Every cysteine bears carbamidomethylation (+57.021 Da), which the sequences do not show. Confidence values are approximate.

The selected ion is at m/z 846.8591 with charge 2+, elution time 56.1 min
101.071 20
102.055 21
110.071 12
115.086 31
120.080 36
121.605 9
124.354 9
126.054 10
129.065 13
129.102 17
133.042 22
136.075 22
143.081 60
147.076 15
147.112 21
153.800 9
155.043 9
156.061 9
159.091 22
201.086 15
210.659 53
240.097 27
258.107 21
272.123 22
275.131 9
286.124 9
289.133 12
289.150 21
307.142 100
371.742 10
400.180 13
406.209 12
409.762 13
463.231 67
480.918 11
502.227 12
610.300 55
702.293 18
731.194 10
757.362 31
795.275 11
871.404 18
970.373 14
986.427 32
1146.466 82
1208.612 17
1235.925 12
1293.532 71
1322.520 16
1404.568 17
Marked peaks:
101.071	immonium Q
102.055	immonium E
115.086	a(2)
120.080	immonium F
129.102	y(1)-H2O
133.042	immonium C(cam)
143.081	b(2)
147.112	y(1)
201.086	internal-AE
240.097	internal-EQ-H2O
258.107	internal-EQ
272.123	b(3)
289.133	y(2)-H2O
307.142	y(2)
400.180	b(4)
406.209	y(3)
463.231	y(4)
610.300	y(5)
702.293	y(11)-H2O²⁺
757.362	y(6)
871.404	y(7)
986.427	y(8)
1146.466	y(9)
1293.532	y(10)
1404.568	y(11)-NH3
Best match: AAEQFCDNFFGVCK (confident)
Chemical formula: C74H105N19O23S2; Precursor mass error: -2.1 ppm; Explained intensity: 70%; Cleavages seen: 12 of 13; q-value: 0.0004; Neutral mass: 1691.704 Da; Specificity: one end was not made by the enzyme; Residues whose order the peaks leave open: none

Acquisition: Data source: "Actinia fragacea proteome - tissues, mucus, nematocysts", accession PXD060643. Organism of origin: Actinia fragacea. Proteome survey of the sea anemone Actinia fragacea, comparing the venomous nematocyst extract with four tissues (acrorhagi, tentacles, mesenteric filaments, column) and mucus secretion. Nematocysts were isolated from pooled tentacles of specimen batches, and tissues and mucus were dissected from three specimens, to catalogue toxins, antimicrobial peptides and other bioactive proteins. Recorded for this sample: extract: SDT buffer protein extract, trypsin digest. Enzymatic digestion was performed using trypsin. Instrument: Q Exactive HF.